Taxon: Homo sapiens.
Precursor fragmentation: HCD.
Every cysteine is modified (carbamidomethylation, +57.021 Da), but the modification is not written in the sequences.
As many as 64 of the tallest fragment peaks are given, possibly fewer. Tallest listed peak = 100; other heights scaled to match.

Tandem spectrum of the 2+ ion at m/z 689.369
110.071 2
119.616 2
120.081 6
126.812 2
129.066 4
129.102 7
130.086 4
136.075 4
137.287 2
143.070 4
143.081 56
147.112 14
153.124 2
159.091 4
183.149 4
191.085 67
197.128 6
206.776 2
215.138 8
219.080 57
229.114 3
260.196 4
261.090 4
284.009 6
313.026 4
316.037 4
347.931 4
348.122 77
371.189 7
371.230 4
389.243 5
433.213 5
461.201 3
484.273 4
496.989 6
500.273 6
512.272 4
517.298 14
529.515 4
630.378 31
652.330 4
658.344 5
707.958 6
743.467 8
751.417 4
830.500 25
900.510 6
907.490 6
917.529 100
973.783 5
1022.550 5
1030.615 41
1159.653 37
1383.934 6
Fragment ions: y1 +K at 147.11, y2 +L at 260.20, y3 +E at 389.24, y4 +Q at 517.30, y5 +L at 630.38, y6 +I at 743.47, y7 +S at 830.50, y8 +S at 917.53, y9 +I at 1030.62, y10 +E at 1159.65, b2 +SM at 219.08, b3 +E at 348.12, b4 +I at 461.20, y1-18 at 129.10, y1-17 at 130.09, y3-18 at 371.23, y4-17 at 500.27, y8-17 at 900.51, a2 at 191.09, a4 at 433.21, internal ME at 261.09, internal LQE at 371.19, internal ILQE at 484.27
Peptide candidates:
* SMEISSILQELK [99%]
Molecular formula: C59H104N14O21S
Matched intensity: 74%
Bond coverage: 10 of 11
Order not fixed by the main ion series: S1-M2